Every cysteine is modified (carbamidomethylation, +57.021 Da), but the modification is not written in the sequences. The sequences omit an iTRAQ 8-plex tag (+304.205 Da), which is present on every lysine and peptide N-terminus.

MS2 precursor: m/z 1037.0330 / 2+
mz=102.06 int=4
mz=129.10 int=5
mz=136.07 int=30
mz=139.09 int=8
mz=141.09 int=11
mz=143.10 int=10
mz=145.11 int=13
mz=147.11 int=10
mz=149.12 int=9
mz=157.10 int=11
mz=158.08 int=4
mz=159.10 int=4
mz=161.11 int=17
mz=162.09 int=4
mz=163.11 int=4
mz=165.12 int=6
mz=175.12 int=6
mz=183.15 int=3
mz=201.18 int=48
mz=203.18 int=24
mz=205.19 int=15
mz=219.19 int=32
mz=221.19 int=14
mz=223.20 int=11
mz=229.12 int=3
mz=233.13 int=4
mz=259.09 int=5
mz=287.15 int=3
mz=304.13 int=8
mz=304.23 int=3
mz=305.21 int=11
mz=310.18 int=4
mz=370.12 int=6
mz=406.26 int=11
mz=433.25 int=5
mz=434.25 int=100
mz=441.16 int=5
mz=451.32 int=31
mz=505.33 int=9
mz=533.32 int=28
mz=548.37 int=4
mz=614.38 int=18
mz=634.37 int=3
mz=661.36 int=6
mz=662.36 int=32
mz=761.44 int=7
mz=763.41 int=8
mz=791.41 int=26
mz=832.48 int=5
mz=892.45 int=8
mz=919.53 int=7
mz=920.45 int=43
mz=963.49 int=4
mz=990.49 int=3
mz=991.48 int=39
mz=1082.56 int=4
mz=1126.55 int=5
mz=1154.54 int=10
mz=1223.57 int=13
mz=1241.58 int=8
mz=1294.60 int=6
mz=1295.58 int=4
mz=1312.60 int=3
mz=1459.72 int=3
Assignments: y1 at 451.32 | y2 at 614.38 | y3 at 761.44 | y4 at 832.48 | y5 at 919.53 | b1 at 434.25 | b2 at 533.32 | b3 at 662.36 | b4 at 791.41 | b5 at 920.45 | b6 at 991.48 | b7 at 1154.54 | b8 at 1241.58 | b9 at 1312.60 | b8-H2O at 1223.57 | b9-H2O at 1294.60 | a1 at 406.26 | a2 at 505.33 | a3 at 634.37 | a4 at 763.41 | a5 at 892.45 | a6 at 963.49 | a7 at 1126.55 | int VE at 229.12 | int EE at 259.09 | Imm-E at 102.06 | Imm-Y at 136.07
Rank 1: EVEEEAYSAFYK, 99%
PTMs: only the fixed ones; Mass error: -2.4 ppm; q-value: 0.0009; Organism: Phaeodactylum tricornutum; Precursor neutral mass: 2072.051 Da; Order taken from the database: none

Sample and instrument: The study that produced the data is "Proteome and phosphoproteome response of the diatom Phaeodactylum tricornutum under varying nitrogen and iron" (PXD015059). Organism of origin: Phaeodactylum tricornutum. Experimental condition: material: cells. Peptides were generated by digestion with trypsin. Analysis was carried out on LTQ Orbitrap Velos.